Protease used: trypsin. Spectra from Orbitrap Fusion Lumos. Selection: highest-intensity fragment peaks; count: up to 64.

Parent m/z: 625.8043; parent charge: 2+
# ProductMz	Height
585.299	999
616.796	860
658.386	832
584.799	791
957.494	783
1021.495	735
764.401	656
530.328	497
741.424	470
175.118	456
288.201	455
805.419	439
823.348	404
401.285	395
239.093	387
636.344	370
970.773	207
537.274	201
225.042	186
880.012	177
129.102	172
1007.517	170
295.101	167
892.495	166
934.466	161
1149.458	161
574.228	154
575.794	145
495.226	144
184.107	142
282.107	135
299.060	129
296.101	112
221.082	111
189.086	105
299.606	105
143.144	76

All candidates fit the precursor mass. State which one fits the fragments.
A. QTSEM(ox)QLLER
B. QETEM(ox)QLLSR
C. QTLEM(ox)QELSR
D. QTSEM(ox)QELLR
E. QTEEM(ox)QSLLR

D = QTSEM(ox)QELLR.

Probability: 99%
Peak labels: y1 (175.118), y2 (288.201), y3 (401.285), y4 (530.328), y5 (658.386), y6 (805.419), y7 (934.466), y8 (1021.495), y6-CH4SO (741.424), y8-CH4SO (957.494), precursor-H2O^2 (616.796)